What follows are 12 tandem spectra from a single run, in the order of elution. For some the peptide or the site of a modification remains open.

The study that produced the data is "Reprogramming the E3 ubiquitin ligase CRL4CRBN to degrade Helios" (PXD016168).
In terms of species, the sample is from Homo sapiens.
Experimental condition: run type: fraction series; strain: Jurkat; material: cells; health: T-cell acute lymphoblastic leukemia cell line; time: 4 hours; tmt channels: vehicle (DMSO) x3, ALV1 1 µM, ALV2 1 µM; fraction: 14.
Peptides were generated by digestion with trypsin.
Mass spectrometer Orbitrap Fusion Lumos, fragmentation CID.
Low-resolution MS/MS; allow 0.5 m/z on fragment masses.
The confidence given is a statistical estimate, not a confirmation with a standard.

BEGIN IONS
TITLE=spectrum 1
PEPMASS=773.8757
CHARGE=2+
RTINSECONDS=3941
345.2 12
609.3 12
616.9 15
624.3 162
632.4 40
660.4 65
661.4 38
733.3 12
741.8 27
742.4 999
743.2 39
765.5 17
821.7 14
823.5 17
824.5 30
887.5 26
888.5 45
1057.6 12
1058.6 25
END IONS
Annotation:
- 887.5: y7
- 660.4: b4
- 1057.6: b7
- 632.4: a4
Candidate: [TMT6plex]-DVTDSFYPAM[Oxidation]R, probability 0.90
Precursor mass error: +2.1 ppm | Share of listed intensity explained: 9% | Protein: DNA ligase 4 (LIG4, P49917) | Organism: Homo sapiens | Measured neutral mass: 1545.737 Da | Order not shown by the fragments: D1-D4, S5-Y7, P8-R11

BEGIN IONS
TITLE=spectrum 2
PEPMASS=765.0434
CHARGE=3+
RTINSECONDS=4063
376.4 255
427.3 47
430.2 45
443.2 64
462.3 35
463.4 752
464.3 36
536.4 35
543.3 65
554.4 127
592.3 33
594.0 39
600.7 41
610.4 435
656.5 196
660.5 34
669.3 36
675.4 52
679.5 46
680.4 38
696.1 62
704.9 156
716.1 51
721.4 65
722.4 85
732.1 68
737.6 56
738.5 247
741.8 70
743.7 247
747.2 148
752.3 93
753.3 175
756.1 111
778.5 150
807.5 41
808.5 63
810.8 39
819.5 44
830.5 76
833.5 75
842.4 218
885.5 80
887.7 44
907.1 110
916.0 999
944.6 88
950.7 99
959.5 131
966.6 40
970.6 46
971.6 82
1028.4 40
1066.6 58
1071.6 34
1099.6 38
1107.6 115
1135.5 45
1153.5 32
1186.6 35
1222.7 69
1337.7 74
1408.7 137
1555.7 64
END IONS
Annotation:
- 376.4: y1
- 463.4: y2
- 610.4: y3
- 738.5: y4
- 885.5: y5
- 443.2: y5(2+)
- 1071.6: y7
- 536.4: y7(2+)
- 1186.6: y8
- 594.0: y8(2+)
- 675.4: y9(2+)
- 819.5: y12(2+)
- 543.3: b3
- 656.5: b4
- 743.7: b5
- 830.5: b6
- 944.6: b7
- 1107.6: b8
- 554.4: b8(2+)
- 1222.7: b9
- 1337.7: b10
- 669.3: b10(2+)
- 1408.7: b11
- 704.9: b11(2+)
- 1555.7: b12
- 778.5: b12(2+)
- 842.4: b13(2+)
- 916.0: b14(2+)
- 959.5: b15(2+)
- 660.5: b10-H2O(2+)
- 833.5: b13-H2O(2+)
- 907.1: b14-H2O(2+)
- 950.7: b15-H2O(2+)
- 464.3: y2 13C
Candidate: [TMT6plex]-QGQISSNYDDAM[Oxidation]QFSK[TMT6plex], probability 0.98
Precursor mass error: -0.6 ppm | Share of listed intensity explained: 75% | Protein: Zinc finger protein 281 (ZNF281, Q9Y2X9) | Organism: Homo sapiens | Measured neutral mass: 2292.108 Da | Order not shown by the fragments: Q1-Q3

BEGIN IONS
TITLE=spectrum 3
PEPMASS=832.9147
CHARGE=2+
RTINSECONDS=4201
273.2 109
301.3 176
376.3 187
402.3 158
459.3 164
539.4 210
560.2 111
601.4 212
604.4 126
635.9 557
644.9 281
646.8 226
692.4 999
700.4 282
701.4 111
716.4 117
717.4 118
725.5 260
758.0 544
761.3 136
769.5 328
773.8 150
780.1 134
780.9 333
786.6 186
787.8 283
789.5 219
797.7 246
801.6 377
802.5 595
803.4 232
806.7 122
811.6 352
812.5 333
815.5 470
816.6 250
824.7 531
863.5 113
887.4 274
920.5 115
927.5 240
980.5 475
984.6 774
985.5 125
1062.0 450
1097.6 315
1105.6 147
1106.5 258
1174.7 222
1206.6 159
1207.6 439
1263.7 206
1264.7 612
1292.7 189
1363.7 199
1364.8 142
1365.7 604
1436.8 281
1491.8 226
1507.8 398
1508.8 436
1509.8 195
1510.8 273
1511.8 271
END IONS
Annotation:
- 560.2: y4
- 802.5: y7
- 1206.6: y10
- 1263.7: y11
- 301.3: b1
- 402.3: b2
- 459.3: b3
- 716.4: b5
- 863.5: b6
- 920.5: b7
- 1105.6: b9
- 273.2: a1
- 803.4: y7 13C
Candidate: [TMT6plex]-ATGPC[Carbamidomethyl]FGGQWAQR, probability 0.90
Precursor mass error: +3.4 ppm | Share of listed intensity explained: 13% | Protein: Phosphatidylinositol-3,5-bisphosphate 3-phosphatase MTMR4 (MTMR4, Q9NYA4) | Organism: Homo sapiens | Measured neutral mass: 1663.815 Da | Order not shown by the fragments: P4-C5, G8-Q9, W10-R13

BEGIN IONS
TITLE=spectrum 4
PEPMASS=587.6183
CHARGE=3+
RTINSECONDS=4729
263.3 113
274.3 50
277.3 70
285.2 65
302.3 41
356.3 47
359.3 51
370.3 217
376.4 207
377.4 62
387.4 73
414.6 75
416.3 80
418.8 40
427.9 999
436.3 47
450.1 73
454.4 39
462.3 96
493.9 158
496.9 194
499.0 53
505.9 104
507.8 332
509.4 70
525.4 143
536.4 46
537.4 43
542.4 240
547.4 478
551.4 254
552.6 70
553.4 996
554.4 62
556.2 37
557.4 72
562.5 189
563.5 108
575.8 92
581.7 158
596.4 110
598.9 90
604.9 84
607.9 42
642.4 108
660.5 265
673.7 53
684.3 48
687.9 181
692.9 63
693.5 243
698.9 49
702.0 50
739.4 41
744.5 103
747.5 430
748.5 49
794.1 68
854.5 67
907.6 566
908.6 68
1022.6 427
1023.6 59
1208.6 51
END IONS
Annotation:
- 274.3: y2
- 387.4: y3
- 547.4: y4
- 660.5: y5
- 747.5: y6
- 907.6: y7
- 454.4: y7(2+)
- 1022.6: y8
- 1208.6: y9
- 604.9: y9(2+)
- 702.0: y11(2+)
- 359.3: b1
- 416.3: b2
- 553.4: b3
- 277.3: b3(2+)
- 739.4: b4
- 854.5: b5
- 427.9: b5(2+)
- 507.8: b6(2+)
- 551.4: b7(2+)
- 607.9: b8(2+)
- 687.9: b9(2+)
- 744.5: b10(2+)
- 794.1: b11(2+)
- 642.4: y5-H2O
- 692.9: y11-H2O(2+)
- 542.4: b7-H2O(2+)
- 598.9: b8-H2O(2+)
- 525.4: a3
- 370.3: y3-NH3 or b4(2+)
- 581.7: p-H2O(3+)
- 554.4: b3 13C
- 748.5: y6 13C
- 908.6: y7 13C
- 1023.6: y8 13C
Candidate: [TMT6plex]-EGHWDC[Carbamidomethyl]SIC[Carbamidomethyl]LVR, probability 0.99
Precursor mass error: -0.4 ppm | Share of listed intensity explained: 73% | Protein: E3 SUMO-protein ligase RanBP2 (RANBP2, P49792) | Organism: Homo sapiens | Measured neutral mass: 1759.833 Da | Order not shown by the fragments: none

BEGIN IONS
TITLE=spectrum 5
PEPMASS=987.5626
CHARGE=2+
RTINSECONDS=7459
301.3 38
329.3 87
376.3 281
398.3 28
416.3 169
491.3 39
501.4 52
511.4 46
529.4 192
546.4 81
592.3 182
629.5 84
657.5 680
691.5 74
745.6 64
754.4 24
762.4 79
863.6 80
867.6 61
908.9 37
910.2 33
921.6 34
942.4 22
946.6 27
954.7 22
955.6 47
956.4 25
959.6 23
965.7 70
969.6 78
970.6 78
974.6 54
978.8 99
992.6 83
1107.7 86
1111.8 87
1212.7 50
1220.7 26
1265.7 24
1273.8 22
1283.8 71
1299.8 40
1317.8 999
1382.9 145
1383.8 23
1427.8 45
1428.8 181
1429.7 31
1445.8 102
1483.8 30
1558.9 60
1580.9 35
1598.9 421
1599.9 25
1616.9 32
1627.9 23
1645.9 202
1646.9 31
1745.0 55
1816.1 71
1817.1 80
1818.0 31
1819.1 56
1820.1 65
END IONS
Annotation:
- 376.3: y1
- 491.3: y2
- 592.3: y3
- 691.5: y4
- 762.4: y5
- 863.6: y6
- 992.6: y7
- 1107.7: y8
- 1220.7: y9
- 1317.8: y10
- 1445.8: y11
- 1558.9: y12
- 1645.9: y13
- 329.3: b1
- 416.3: b2
- 529.4: b3
- 657.5: b4
- 754.4: b5
- 867.6: b6
- 1111.8: b8
- 1212.7: b9
- 1283.8: b10
- 1382.9: b11
- 1483.8: b12
- 1598.9: b13
- 745.6: y5-NH3
- 974.6: y7-H2O
- 1299.8: y10-H2O
- 1427.8: y11-H2O
- 1428.8: y11-NH3
- 1627.9: y13-H2O
- 398.3: b2-H2O
- 511.4: b3-H2O
- 965.7: b7-NH3
- 1265.7: b10-H2O
- 1580.9: b13-H2O
- 301.3: a1
- 501.4: a3
- 629.5: a4
- 954.7: a7
- 978.8: p-H2O(2+)
- 1383.8: b11 13C
- 1429.7: y11-NH3 13C
- 1599.9: b13 13C
- 1646.9: y13 13C
Candidate: [TMT6plex]-VSIQPLDETAVTDK[TMT6plex], probability 0.99
Precursor mass error: +1.0 ppm | Share of listed intensity explained: 86% | Protein: Exonuclease 1 (EXO1, Q9UQ84) | Organism: Homo sapiens | Measured neutral mass: 1973.111 Da | Order not shown by the fragments: none

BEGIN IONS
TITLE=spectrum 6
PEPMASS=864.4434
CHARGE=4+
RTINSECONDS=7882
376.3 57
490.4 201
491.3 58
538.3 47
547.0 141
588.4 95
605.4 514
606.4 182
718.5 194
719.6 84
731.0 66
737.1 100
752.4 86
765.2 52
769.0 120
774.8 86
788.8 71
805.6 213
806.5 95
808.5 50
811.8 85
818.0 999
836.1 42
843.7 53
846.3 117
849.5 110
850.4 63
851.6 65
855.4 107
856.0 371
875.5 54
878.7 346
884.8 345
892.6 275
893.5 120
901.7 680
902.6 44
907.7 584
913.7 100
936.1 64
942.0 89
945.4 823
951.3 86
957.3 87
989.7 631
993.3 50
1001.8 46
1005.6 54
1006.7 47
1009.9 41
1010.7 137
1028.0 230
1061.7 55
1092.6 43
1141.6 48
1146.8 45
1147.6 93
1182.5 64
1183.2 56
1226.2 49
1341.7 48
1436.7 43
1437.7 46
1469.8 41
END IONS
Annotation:
- 376.3: y1
- 490.4: y2
- 605.4: y3
- 718.5: y4
- 805.6: y5
- 1005.6: y7
- 1146.8: y19(2+)
- 1469.8: y25(2+)
- 849.5: b6
- 1092.6: b8
- 547.0: b8(2+)
- 1436.7: b12
- 836.1: b14(2+)
- 957.3: b16(2+)
- 774.8: b20(3+)
- 855.4: b22(3+)
- 951.3: b25(3+)
- 588.4: y3-NH3
- 875.5: y6-NH3
- 892.6: y6 or b15(2+)
- 491.3: y2 13C
- 606.4: y3 13C
- 719.6: y4 13C
- 806.5: y5 13C
- 850.4: b6 13C
- 1437.7: b12 13C
Candidate: [TMT6plex]-ISSFGQNEAGSEPHIEAHSLELSSLDNK[TMT6plex], probability 0.99
Precursor mass error: +0.8 ppm | Share of listed intensity explained: 30% | Protein: AT-rich interactive domain-containing protein 4A (ARID4A, P29374) | Organism: Homo sapiens | Measured neutral mass: 3453.744 Da | Order not shown by the fragments: I1-S3, F4-Q6, N7-E8, G10-E12, P13-H14, I15-E16, A17-L20

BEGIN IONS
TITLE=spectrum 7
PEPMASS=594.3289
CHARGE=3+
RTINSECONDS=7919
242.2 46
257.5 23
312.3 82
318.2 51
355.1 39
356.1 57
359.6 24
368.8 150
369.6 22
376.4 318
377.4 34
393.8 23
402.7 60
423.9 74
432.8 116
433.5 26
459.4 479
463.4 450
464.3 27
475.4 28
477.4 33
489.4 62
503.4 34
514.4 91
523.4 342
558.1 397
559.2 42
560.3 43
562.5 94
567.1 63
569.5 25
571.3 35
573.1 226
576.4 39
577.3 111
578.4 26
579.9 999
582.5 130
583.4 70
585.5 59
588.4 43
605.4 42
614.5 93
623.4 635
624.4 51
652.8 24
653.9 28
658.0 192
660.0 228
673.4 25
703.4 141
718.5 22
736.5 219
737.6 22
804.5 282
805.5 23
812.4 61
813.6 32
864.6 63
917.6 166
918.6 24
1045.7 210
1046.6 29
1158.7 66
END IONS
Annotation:
- 376.4: y1
- 463.4: y2
- 623.4: y3
- 312.3: y3(2+)
- 736.5: y4
- 368.8: y4(2+)
- 864.6: y5
- 432.8: y5(2+)
- 489.4: y6(2+)
- 673.4: b4
- 804.5: b5
- 917.6: b6
- 459.4: b6(2+)
- 1045.7: b7
- 523.4: b7(2+)
- 1158.7: b8
- 579.9: b8(2+)
- 660.0: b9(2+)
- 605.4: y3-H2O
- 718.5: y4-H2O
- 569.5: b3-NH3
- 393.8: b5-H2O(2+)
- 514.4: b7-H2O(2+)
- 703.4: b10(2+) or y10-H2O(2+)
- 377.4: y1 13C
- 464.3: y2 13C
- 624.4: y3 13C
- 737.6: y4 13C
- 805.5: b5 13C
- 918.6: b6 13C
- 1046.6: b7 13C
Candidate: [TMT6plex]-QLDSMIQLC[Carbamidomethyl]SK[TMT6plex], probability 0.99
Precursor mass error: +1.1 ppm | Share of listed intensity explained: 70% | Protein: BRCA1-associated RING domain protein 1 (BARD1, Q99728) | Organism: Homo sapiens | Measured neutral mass: 1779.965 Da | Order not shown by the fragments: Q1-S4

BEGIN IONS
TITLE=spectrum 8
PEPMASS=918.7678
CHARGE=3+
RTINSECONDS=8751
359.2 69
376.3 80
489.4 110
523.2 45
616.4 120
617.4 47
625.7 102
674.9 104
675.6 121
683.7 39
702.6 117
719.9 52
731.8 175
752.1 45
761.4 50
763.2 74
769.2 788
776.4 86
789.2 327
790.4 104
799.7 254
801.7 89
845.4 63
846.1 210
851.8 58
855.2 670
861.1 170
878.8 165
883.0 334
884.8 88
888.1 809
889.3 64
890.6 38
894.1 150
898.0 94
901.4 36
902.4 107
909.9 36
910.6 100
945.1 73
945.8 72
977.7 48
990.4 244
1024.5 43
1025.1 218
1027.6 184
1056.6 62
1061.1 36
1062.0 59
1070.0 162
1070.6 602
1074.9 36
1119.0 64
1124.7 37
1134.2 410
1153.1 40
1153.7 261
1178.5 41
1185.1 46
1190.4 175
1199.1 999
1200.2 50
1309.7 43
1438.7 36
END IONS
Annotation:
- 359.2: y4
- 616.4: y6
- 776.4: y7
- 1178.5: y10
- 878.8: y15(2+)
- 625.7: b9(2+)
- 674.9: b10(2+)
- 731.8: b11(2+)
- 789.2: b12(2+)
- 845.4: b13(2+)
- 909.9: b14(2+)
- 990.4: b15(2+)
- 1070.0: b16(2+)
- 799.7: b18(3+)
- 861.1: b20(3+)
- 894.1: b21(3+)
- 1061.1: b16-H2O(2+)
- 523.2: a3
- 617.4: y6 13C
Candidate: [TMT6plex]-SYAPHVDHIVLDLEC[Carbamidomethyl]C[Carbamidomethyl]PC[Carbamidomethyl]PSVG, probability 0.90
Precursor mass error: +0.0 ppm | Share of listed intensity explained: 23% | Protein: tRNA wybutosine-synthesizing protein 2 homolog (TRMT12, Q53H54) | Organism: Homo sapiens | Measured neutral mass: 2753.282 Da | Order not shown by the fragments: S1-D7, H8-I9, P17-C18, P19-S20

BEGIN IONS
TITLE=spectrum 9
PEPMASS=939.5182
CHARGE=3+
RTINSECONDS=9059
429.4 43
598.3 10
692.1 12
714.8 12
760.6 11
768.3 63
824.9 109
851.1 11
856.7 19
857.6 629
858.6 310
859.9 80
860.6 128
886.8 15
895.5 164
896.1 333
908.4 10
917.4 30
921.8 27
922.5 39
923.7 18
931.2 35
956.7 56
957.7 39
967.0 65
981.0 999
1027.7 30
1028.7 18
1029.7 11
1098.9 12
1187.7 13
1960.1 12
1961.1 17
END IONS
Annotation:
- 760.6: y5
- 857.6: y6
- 429.4: y6(2+)
- 956.7: y7
- 1027.7: y8
- 598.3: b3
- 768.3: b13(2+)
- 824.9: b14(2+)
- 859.9: b15(2+)
- 895.5: b16(2+)
- 931.2: b17(2+)
- 1960.1: b18
- 981.0: b18(2+)
- 858.6: y6 13C
- 957.7: y7 13C
- 1028.7: y8 13C
- 1961.1: b18 13C
Candidate: [TMT6plex]-HC[Carbamidomethyl]APSGTPTGPEILAAAVPPSSLK[TMT6plex], probability 0.90
Precursor mass error: +0.7 ppm | Share of listed intensity explained: 78% | Protein: 40S small subunit processome assembly factor 1 (FSAF1, Q8NDD1) | Organism: Homo sapiens | Measured neutral mass: 2815.533 Da | Order not shown by the fragments: H1-A3, P4-I13, P20-K24

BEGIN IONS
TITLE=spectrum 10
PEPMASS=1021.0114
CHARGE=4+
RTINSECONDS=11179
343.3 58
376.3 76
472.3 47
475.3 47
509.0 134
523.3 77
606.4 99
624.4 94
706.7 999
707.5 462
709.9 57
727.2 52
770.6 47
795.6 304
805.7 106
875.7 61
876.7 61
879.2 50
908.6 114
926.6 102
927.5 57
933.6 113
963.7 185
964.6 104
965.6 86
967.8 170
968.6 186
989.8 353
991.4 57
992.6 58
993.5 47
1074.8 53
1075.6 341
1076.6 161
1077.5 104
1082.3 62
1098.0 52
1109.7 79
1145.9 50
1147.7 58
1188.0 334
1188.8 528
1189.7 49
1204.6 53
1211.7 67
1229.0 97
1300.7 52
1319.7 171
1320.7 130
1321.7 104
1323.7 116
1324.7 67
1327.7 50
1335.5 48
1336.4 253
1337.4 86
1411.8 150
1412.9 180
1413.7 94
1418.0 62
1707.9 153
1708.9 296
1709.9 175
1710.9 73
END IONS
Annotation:
- 1075.6: y11
- 1411.8: y15
- 706.7: y15(2+)
- 770.6: y16(2+)
- 875.7: y18(2+)
- 967.8: y20(2+)
- 1188.0: y24(2+)
- 343.3: b1
- 926.6: b7
- 1204.6: b9
- 1319.7: b10
- 1707.9: b13
- 795.6: b6-H2O
- 908.6: b7-H2O
- 927.5: b7 13C
- 1076.6: y11 13C
- 1320.7: b10 13C
Candidate: [TMT6plex]-LPGSDNLYDDPYQPEITPSPLQPPAAPAPTSTTSSAR, probability 0.90
Precursor mass error: -0.0 ppm | Share of listed intensity explained: 39% | Protein: Serine/threonine-protein kinase TAO2 (TAOK2, Q9UL54) | Organism: Homo sapiens | Measured neutral mass: 4080.016 Da | Order not shown by the fragments: P2-L7, Y8-D9, P11-Q13, P14-T17, P18-S19, P20-L21, P23-A26, P27-R37

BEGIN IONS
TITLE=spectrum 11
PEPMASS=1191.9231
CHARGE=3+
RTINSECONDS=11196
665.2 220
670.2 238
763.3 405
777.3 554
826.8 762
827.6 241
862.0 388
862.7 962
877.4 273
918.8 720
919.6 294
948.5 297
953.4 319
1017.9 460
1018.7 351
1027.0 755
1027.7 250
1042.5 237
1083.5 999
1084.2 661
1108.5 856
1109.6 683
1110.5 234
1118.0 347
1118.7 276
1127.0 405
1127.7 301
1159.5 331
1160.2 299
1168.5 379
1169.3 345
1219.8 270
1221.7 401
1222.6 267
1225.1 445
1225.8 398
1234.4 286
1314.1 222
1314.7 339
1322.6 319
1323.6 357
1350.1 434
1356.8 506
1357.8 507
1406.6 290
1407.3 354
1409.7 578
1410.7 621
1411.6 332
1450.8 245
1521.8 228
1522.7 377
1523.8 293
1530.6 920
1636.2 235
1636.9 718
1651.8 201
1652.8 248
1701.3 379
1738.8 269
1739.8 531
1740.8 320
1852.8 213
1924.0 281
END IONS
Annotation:
- 763.3: y6
- 877.4: y7
- 948.5: y8
- 1108.5: y9
- 1322.6: y11
- 1409.7: y12
- 1522.7: y13
- 1651.8: y14
- 1738.8: y15
- 1219.8: b9
- 1356.8: b10
- 862.0: b14(2+)
- 918.8: b15(2+)
- 1027.0: b17(2+)
- 1083.5: b18(2+)
- 1127.0: b19(2+)
- 1314.1: b22(2+)
- 1406.6: b24(2+)
- 1636.2: b28(2+)
- 1027.7: b7-H2O
- 826.8: b13(2+) or y14(2+)
- 1221.7: y10 or y22(2+)
- 1357.8: b10 13C
- 1410.7: y12 13C
- 1523.8: y13 13C
- 1652.8: y14 13C
Candidate: [TMT6plex]-LYQNSPLSSHPVVALSELSTLC[Carbamidomethyl]ANSC[Carbamidomethyl]PDER, probability 0.99
Precursor mass error: +0.9 ppm | Share of listed intensity explained: 44% | Protein: Charged multivesicular body protein 7 (CHMP7, Q8WUX9) | Organism: Homo sapiens | Measured neutral mass: 3572.747 Da | Order not shown by the fragments: L1-S9, P11-A14, T20-L21, S25-D28, E29-R30

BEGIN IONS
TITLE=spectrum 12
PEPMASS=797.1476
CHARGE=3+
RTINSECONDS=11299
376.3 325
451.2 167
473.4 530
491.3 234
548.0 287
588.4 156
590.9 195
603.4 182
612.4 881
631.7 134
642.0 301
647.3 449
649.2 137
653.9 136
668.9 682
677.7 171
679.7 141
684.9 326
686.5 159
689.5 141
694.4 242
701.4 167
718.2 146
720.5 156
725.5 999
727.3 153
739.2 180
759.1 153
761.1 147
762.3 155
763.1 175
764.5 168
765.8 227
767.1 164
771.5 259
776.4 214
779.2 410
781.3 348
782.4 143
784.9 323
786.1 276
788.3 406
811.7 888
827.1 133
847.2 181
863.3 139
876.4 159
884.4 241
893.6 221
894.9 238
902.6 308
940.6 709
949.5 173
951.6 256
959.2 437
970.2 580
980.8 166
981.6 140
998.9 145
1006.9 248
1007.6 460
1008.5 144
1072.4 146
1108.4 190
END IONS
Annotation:
- 811.7: y7
- 940.6: y8
- 612.4: b9(2+)
- 668.9: b10(2+)
- 725.5: b11(2+)
- 951.6: b15(2+)
- 1108.4: b18(2+)
Candidate: [TMT6plex]-QPENALVLELLEPLLSIIR, probability 0.60
Measured neutral mass: 2388.421 Da